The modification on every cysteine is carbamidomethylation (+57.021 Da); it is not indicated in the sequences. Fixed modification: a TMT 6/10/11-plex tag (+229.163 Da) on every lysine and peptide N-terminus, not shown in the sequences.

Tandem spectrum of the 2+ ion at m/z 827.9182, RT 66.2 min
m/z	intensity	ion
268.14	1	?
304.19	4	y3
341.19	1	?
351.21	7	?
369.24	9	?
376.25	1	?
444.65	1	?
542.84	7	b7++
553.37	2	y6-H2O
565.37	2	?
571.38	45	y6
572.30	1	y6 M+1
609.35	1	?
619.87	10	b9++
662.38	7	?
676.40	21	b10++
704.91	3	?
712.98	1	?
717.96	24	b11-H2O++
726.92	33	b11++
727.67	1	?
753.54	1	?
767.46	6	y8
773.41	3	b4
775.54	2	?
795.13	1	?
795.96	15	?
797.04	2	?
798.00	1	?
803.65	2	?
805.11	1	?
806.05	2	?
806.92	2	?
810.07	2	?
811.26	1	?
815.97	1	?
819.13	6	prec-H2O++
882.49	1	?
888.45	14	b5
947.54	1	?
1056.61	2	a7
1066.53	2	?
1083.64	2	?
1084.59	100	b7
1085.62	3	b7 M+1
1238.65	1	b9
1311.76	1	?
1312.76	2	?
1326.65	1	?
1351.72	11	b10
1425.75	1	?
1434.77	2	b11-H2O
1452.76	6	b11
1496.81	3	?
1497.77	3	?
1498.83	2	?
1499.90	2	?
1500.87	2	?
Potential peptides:
- DHYQDPVPGITPS [0.99]
Mods: only the fixed ones | Chemical formula: C71[13C]4H112N17[15N]O24 | Calculated mass: 1653.8201 Da | Error: +1.0 ppm | Share of listed intensity explained: 77% | Cleavages seen: 6 of 12 | Source protein: Transcription elongation factor SPT6 (SUPT6H, Q7KZ85) | Species: Homo sapiens | Precursor neutral mass: 1653.822 Da | Specificity: one end was not made by the enzyme

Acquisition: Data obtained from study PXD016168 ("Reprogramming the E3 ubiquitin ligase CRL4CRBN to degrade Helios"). The origin of the sample is Homo sapiens. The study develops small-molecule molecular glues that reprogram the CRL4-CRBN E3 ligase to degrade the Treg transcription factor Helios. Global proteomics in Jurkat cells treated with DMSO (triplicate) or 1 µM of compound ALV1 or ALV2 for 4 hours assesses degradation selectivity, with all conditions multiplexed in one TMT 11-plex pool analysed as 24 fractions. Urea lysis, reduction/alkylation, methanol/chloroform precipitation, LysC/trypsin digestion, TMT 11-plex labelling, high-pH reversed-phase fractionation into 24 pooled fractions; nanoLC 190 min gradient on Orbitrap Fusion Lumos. Recorded for this sample: run type: fraction series; strain: Jurkat; material: cells; health: T-cell acute lymphoblastic leukemia cell line; time: 4 hours; tmt channels: vehicle (DMSO) x3, ALV1 1 µM, ALV2 1 µM; fraction: 8. enzyme=trypsin. Instrument used: Orbitrap Fusion Lumos. Fragmentation used: CID. Expect fragment mass errors of up to 0.5 m/z.